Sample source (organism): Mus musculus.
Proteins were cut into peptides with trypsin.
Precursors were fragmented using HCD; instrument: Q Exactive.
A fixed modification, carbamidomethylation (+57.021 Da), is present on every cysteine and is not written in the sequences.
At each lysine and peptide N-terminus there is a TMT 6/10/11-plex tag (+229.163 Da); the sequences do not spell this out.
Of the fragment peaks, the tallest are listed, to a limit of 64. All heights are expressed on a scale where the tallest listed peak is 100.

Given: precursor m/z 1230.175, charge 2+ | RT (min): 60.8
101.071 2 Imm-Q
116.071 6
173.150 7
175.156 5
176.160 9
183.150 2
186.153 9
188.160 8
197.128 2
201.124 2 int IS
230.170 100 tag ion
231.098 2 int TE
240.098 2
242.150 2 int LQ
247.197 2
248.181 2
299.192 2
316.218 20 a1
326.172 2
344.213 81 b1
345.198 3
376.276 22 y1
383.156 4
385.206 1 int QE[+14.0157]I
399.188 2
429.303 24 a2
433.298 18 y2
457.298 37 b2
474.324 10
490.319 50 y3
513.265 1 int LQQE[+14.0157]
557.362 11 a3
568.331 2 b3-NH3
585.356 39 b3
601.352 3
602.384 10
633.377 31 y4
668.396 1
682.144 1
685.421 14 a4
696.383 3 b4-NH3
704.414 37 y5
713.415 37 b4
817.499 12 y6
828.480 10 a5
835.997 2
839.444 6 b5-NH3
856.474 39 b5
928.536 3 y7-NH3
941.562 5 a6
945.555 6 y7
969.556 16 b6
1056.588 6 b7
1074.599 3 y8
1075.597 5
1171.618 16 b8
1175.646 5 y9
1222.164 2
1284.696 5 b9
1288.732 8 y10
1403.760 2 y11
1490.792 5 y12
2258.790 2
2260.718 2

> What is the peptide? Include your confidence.
1) NLQQE[+14.0157]ISDLTEQIAE[+14.0157]GGK 90%

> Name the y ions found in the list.
y1, y2, y3, y4, y5, y6, y7, y8, y9, y10, y11 and y12.

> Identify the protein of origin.
Myosin-2 (Myh2, G3UW82), residues 1511 to 1528 (other genes whose proteins hold it: 3).